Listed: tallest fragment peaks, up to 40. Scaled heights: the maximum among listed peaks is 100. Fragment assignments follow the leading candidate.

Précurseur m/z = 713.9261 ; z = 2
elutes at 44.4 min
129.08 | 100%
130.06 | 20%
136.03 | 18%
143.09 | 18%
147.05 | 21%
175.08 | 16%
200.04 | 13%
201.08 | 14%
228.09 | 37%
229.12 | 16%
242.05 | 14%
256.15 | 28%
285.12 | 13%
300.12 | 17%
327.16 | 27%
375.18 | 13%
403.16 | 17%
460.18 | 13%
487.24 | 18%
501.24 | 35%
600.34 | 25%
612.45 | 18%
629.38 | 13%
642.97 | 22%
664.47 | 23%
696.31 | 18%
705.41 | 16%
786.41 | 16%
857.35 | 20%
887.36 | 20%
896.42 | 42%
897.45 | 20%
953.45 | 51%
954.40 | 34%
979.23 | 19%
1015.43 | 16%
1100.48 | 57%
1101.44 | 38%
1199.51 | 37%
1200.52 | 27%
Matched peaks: [(129.08, "y1-H2O"), (147.05, "y1"), (200.04, "a2"), (228.09, "b2"), (285.12, "y3-H2O"), (327.16, "b3"), (501.24, "y5"), (600.34, "a6 or y12^2"), (629.38, "y6"), (664.47, "y13^2"), (896.42, "y9"), (897.45, "y9+i"), (953.45, "y10"), (954.40, "y10+i"), (1100.48, "y11"), (1101.44, "y11+i"), (1199.51, "y12"), (1200.52, "y12+i")]
Likeliest peptide: VKVFGPGIQPTGVK
Assignment confidence: very high, 99%
Alternatives: none
Monoisotopic mass: 1425.8344 Da | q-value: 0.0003 | Residues whose order the peaks leave open: P6-I8, P10-V13

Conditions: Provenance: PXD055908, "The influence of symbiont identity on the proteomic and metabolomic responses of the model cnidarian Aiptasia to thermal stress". Taxonomy: Exaiptasia diaphana. Recorded for this sample: material: host tissue fraction (symbionts removed). The enzyme used for digestion was trypsin. The peptide ions were fragmented by HCD; the mass spectrometer was Orbitrap Fusion Lumos. Fragment m/z values are accurate only to about 0.5.